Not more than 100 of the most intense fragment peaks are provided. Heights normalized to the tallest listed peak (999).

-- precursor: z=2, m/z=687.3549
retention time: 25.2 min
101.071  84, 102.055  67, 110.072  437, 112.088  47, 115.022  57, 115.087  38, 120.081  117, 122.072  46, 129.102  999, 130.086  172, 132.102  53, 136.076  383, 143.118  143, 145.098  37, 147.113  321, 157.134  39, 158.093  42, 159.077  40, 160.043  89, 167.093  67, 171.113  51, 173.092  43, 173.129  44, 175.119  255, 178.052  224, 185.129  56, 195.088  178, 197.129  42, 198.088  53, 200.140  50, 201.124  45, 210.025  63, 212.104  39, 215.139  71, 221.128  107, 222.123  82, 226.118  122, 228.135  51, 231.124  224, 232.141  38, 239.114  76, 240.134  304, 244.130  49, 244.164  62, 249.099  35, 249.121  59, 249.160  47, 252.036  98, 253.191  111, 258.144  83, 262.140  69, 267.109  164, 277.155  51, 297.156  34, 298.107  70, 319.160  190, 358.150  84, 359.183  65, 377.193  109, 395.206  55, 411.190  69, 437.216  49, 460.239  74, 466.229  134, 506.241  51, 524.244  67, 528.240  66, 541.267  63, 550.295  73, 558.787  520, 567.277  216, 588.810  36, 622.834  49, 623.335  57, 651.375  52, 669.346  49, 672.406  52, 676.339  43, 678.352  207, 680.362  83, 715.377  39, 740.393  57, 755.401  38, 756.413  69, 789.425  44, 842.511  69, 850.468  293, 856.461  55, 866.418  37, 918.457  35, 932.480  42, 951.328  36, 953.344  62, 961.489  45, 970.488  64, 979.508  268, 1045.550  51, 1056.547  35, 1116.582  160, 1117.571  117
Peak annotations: 147.113 y1 +K, 262.140 y2 +D, 319.160 y3 +G, 466.229 y4 +F, 567.277 y5 +T, 680.362 y6 +I, 850.468 y8 +GL, 979.508 y9 +E, 558.787 y10++ +H, 622.834 y11++ +K, 258.144 b2 +EK, 395.206 b3 +H, 524.244 b4 +E, 129.102 y1-H2O, 130.086 y1-NH3, 244.130 y2-H2O, 240.134 b2-H2O, 377.193 b3-H2O, 506.241 b4-H2O, 676.339 b6-H2O, 789.425 b7-H2O, 102.055 a1, 678.352 precursor-H2O++, 437.216 int HEGL, 110.072 imm(H), 120.081 imm(F), 623.335 y11++ M+1
Putative peptide: EKHEGLITFGDK
Reliability: 99%
Modifications: none; Molecular formula: C61H96N16O20; Theoretical neutral mass: 1372.6987 Da; Cleavages seen: 10 of 11; Precursor neutral mass: 1372.695 Da

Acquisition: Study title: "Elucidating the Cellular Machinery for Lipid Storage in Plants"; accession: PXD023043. Organism: Nicotiana benthamiana. Conditions of this sample: material: leaf GFP affinity capture eluate; extract: GFP-Trap pull-down, in-gel trypsin digest. Proteins were digested with trypsin. The instrument used was Q Exactive.